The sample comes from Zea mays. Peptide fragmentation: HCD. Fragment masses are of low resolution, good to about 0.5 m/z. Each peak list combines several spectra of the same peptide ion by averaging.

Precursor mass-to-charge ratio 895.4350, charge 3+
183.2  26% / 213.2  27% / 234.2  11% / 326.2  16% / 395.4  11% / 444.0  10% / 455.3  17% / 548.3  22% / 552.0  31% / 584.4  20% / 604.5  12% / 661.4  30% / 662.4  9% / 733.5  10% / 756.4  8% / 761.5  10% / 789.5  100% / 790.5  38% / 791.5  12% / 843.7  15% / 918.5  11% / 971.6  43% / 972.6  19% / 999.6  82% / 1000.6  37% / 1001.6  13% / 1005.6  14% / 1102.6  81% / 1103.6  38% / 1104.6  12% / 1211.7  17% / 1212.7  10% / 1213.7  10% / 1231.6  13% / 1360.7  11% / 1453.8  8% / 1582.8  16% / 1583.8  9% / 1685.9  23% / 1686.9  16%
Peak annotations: y_2+ = 234.2 | b_6++ = 395.4 | b_7++ = 444.0 | b_4+ = 548.3 | y_11++ = 552.0 | y_6+ = 604.5 | b_5+ = 661.4 | b_5+ isotope = 662.4 | y_7+ = 733.5 | a_6+ = 761.5 | b_6+ = 789.5 | b_6+ isotope = 790.5 | y_16++ = 843.7 | y_9+ = 918.5 | a_8+ = 971.6 | b_8+ = 999.6 | b_8+ isotope = 1000.6 | y_10+ = 1005.6 | y_11+ = 1102.6 | y_11+ isotope = 1103.6 | b_10+ = 1211.7 | b_10+ isotope = 1212.7 | y_12-H2O+ = 1213.7 | y_12+ = 1231.6 | y_13+ = 1360.7 | b_12+ = 1453.8 | b_13+ = 1582.8 | b_13+ isotope = 1583.8 | y_16+ = 1685.9 | y_16+ isotope = 1686.9
Suggested sequence: RMEMIQPIPDIEEPSGQEGAELSK, 99%
Modifications: none
Calculated mass: 2683.2833 Da
Explained intensity: 82%
Bond coverage: 14 of 23
Order not shown by the fragments: R1-M4, P9-D10, G16-Q17, G19-L22, S23-K24